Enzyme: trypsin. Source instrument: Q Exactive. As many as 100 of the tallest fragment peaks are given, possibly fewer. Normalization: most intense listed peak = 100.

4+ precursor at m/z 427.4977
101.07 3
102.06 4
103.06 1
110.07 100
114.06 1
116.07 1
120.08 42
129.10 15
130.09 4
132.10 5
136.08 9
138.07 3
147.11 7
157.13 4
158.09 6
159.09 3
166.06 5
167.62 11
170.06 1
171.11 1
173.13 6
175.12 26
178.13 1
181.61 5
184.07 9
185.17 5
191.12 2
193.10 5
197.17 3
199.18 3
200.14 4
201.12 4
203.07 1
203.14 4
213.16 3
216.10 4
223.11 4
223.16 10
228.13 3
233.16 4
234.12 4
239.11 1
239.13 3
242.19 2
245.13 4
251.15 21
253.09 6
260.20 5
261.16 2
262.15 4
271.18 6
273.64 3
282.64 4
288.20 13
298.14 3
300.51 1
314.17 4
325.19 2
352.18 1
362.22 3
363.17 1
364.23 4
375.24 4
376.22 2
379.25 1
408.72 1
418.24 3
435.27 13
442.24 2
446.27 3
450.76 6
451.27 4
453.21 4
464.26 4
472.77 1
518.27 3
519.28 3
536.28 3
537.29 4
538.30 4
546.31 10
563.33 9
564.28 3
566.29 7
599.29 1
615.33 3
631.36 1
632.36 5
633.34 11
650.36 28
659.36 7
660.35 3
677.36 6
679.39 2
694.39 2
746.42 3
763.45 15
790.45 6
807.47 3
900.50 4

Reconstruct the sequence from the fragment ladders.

Precursor m/z 427.4977, charge 4+, neutral mass 1705.962 Da.

y series (read from the C-terminus; start 19.018, water plus a proton):
y1 175.12: +156.10 = R
y2 288.20: +113.08 = L/I
y3 435.27: +147.07 = F
y4 563.33: +128.06 = Q
y5 650.36: +87.03 = S
y6 763.45: +113.09 = L/I
y7 900.50: +137.05 = H
Gap between the last y ion and the whole peptide (MH+): 806.47 = unidentified residues

The b series is read from the N-terminus and starts from a proton (1.007):
b2 242.19: +241.18 = a gap (could be K + L/I, in either order)
b3 379.25: +137.06 = H
b 694.39: +315.14 = a gap (could be E + W, in either order)
b 807.47: +113.08 = L/I

Putting the steps together: <241.18>H<315.14>LHLSQFLR. This is not a full sequence. Read L as L or I.

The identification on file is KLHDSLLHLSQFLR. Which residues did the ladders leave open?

Gap 241.18 -> KL (241.179)
Gap 315.14 -> DSL (315.143)
Calculated mass 1705.963 Da; observed 1705.962 Da.

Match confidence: secure, 99%
Marked peaks: 175.12 (y1), 288.20 (y2), 435.27 (y3), 563.33 (y4), 650.36 (y5), 763.45 (y6), 900.50 (y7), 450.76 (y7++), 242.19 (b2), 379.25 (b3), 694.39 (b6), 807.47 (b7), 472.77 (b8++), 158.09 (y1-NH3), 271.18 (y2-NH3), 418.24 (y3-NH3), 546.31 (y4-NH3), 632.36 (y5-H2O), 633.34 (y5-NH3), 746.42 (y6-NH3), 442.24 (y7-NH3++), 362.22 (b3-NH3), 181.61 (b3-NH3++), 239.13 (b4-NH3++), 564.28 (b5-NH3), 282.64 (b5-NH3++), 677.36 (b6-NH3), 790.45 (b7-NH3), 464.26 (b8-NH3++), 173.13 (internal SL-CO), 201.12 (internal SL), 203.07 (internal DS), 216.10 (internal SQ), 223.16 (internal LH-CO), 233.16 (internal FL-CO), 251.15 (internal LH), 253.09 (internal HD), 261.16 (internal FL), 363.17 (internal SQF), 364.23 (internal LLH), 451.27 (internal SLLH), 453.21 (internal LHDS), 101.07 (imm Q), 110.07 (imm H), 120.08 (imm F)